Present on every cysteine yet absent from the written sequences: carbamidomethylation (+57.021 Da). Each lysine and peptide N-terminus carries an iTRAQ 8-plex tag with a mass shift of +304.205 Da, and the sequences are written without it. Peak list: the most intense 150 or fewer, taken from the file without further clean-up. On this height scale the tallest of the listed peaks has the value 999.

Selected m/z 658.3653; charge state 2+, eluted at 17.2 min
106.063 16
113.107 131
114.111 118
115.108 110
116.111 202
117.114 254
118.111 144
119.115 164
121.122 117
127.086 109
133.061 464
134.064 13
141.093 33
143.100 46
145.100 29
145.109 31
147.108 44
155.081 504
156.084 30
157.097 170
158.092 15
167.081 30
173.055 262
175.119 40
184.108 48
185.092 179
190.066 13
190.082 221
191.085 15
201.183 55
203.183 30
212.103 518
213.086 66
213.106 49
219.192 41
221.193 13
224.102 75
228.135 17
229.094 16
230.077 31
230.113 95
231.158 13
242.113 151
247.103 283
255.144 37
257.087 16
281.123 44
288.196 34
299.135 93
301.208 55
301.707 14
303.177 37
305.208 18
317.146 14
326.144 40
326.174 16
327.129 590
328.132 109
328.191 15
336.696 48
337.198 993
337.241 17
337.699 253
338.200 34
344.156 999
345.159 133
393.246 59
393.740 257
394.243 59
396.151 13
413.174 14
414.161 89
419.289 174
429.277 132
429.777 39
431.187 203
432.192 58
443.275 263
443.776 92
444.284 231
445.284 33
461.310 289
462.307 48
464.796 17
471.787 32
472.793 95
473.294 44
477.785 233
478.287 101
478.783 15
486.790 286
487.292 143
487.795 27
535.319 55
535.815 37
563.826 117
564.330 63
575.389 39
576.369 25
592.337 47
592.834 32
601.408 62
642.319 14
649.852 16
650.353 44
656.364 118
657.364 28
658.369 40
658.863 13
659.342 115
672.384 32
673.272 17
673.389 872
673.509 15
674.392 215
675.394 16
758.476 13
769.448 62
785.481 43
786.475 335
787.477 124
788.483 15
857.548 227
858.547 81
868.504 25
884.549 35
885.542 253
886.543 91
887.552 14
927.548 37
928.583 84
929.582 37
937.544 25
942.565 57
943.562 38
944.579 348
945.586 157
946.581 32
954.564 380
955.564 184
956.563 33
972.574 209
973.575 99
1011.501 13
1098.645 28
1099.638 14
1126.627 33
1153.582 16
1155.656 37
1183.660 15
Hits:
#1 RPDIVSPGGN (99%)
PTMs: only the fixed ones; Error: -2.9 ppm; Share of listed intensity explained: 74%; Bond coverage: 8 of 9; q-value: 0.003; Measured neutral mass: 1314.716 Da; Residues the ladder does not order: P2-D3
What each peak is: 133.06 y1; 190.08 y2; 247.10 y3; 344.16 y4; 431.19 y5; 461.31 b1; 673.39 b3; 786.48 b4; 885.54 b5; 443.28 b5^2; 972.57 b6; 486.79 b6^2; 535.32 b7^2; 563.83 b8^2; 1183.66 b9; 592.34 b9^2; 173.06 y2-17; 229.09 y3-18; 230.08 y3-17; 326.14 y4-18; 327.13 y4-17; 413.17 y5-18; 414.16 y5-17; 656.36 b3-17; 769.45 b4-17; 954.56 b6-18; 477.79 b6-18^2; 758.48 a4; 857.55 a5; 944.58 a6; 649.85 precursor-17^2; 658.37 precursor^2; 127.09 internal-PG-28; 155.08 internal-PG; 157.10 internal-SP-28; 167.08 internal-SP-18; 185.09 internal-SP; 212.10 internal-PGG; 213.09 internal-PD; 224.10 internal-SPG-18; 242.11 internal-SPG; 299.14 internal-SPGG; 113.11 reporter; 114.11 reporter; 115.11 reporter; 116.11 reporter; 117.11 reporter; 118.11 reporter; 119.12 reporter; 121.12 reporter; 134.06 y1 iso1; 156.08 internal-PG iso1; 191.09 y2 iso1; 213.11 internal-PGG iso1; 328.13 y4-17 iso1; 345.16 y4 iso1; 432.19 y5 iso1; 443.78 b5^2 iso1; 478.29 b6-18^2 iso1; 487.29 b6^2 iso1; 487.80 b6^2 iso2; 564.33 b8^2 iso1; 592.83 b9^2 iso1; 657.36 b3-17 iso1; 674.39 b3 iso1; 675.39 b3 iso2; 787.48 b4 iso1; 788.48 b4 iso2; 858.55 a5 iso1; 886.54 b5 iso1; 887.55 b5 iso2; 945.59 a6 iso1; 946.58 a6 iso2; 955.56 b6-18 iso1; 956.56 b6-18 iso2; 973.58 b6 iso1

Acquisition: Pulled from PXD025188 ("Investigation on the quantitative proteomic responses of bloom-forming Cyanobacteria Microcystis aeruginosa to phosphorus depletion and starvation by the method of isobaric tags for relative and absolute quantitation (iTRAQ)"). Sample species: Microcystis aeruginosa. Conditions of this sample: strain: FACHB-905; material: cells; medium: BG-11 with varied phosphorus; time: 7 days; mixed conditions: phosphorus 5.4 mg/L (2 replicates), 0.054 mg/L (3 replicates), 0 mg/L (3 replicates); fraction: SCX fraction 6. Digestion: trypsin. Note that the data were acquired on Q Exactive HF with HCD fragmentation.